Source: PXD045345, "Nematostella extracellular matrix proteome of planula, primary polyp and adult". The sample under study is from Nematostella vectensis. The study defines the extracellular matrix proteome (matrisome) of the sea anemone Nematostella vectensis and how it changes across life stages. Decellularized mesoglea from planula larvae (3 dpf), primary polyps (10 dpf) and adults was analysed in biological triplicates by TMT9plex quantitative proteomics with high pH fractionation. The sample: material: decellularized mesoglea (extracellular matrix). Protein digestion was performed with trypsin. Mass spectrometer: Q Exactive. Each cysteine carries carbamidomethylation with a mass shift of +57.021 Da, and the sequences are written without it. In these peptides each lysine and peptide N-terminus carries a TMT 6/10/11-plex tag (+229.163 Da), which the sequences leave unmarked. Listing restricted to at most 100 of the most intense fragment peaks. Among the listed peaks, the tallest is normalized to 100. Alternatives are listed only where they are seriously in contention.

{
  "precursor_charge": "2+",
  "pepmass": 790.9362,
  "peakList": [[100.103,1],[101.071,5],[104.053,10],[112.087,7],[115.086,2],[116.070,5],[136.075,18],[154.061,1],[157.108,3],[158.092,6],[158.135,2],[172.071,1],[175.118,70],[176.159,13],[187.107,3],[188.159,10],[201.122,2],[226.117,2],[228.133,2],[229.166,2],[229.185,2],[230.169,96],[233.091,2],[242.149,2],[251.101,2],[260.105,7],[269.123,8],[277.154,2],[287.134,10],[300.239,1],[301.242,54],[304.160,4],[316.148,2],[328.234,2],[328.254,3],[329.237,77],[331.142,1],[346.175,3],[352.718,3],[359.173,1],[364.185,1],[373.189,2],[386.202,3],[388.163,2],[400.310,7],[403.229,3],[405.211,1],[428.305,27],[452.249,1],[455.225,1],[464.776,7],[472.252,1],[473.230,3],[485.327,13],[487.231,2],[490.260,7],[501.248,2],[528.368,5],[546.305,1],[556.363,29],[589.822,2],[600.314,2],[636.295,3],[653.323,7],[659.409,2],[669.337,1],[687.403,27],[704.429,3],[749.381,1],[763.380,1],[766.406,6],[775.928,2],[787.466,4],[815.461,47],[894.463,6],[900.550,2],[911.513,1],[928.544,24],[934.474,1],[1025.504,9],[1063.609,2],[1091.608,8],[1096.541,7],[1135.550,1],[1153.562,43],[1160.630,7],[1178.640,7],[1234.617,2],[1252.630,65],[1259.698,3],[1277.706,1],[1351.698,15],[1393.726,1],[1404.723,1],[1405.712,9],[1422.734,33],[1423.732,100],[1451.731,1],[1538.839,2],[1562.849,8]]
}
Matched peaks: 230.169 -> cleaved tag, 329.237 -> b1, 175.118 -> y1, 1252.630 -> y11, 301.242 -> a1, 815.461 -> b6, 1153.562 -> y10, 556.363 -> b4, 428.305 -> b2, 687.403 -> b5, 928.544 -> b7, 136.075 -> immonium Y, 485.327 -> b3, 287.134 -> y2-NH3, 104.053 -> immonium M, 1025.504 -> y8, 1091.608 -> b8, 1096.541 -> y9, 1178.640 -> b9, 400.310 -> a2, 112.087 -> immonium R-NH3, 490.260 -> y4, 653.323 -> y5, 260.105 -> int. MQ, 1160.630 -> b9-H2O, 158.092 -> y1-NH3, 894.463 -> y7, 766.406 -> y6, 101.071 -> immonium Q, 528.368 -> a4, 304.160 -> y2, 787.466 -> a6, 187.107 -> int. SV, 403.229 -> y3, 386.202 -> y3-NH3, 346.175 -> int. LYS-H2O, 157.108 -> y1-H2O, 1259.698 -> b10-H2O, 473.230 -> y4-NH3, 636.295 -> y5-NH3, 900.550 -> a7, 373.189 -> int. MQL, 659.409 -> a5, 1063.609 -> a8, 233.091 -> int. YS-H2O, 1234.617 -> y11-H2O, 251.101 -> int. YS, 228.133 -> int. VGA, 388.163 -> int. GAMQ, 242.149 -> int. QL, 277.154 -> int. LY, 316.148 -> int. SVE, 331.142 -> int. AMQ, 405.211 -> int. QLY, 1135.550 -> y10-H2O, 364.185 -> int. LYS, 359.173 -> int. VGAM, 911.513 -> b7-NH3, 749.381 -> y6-NH3, 472.252 -> y4-H2O, 1277.706 -> b10
Suggested sequence: VVGAMQLYSVER
Match confidence: 0.99
Other candidates: none
Chemical formula: C67[13C]4H118N17[15N]O20S | Calculated monoisotopic mass: 1579.8595 Da | Precursor mass error: -1.0 ppm | Share of listed intensity explained: 75% | Cleavages seen: 11 of 11 | Organism: Nematostella vectensis | Stretches of unproven order: none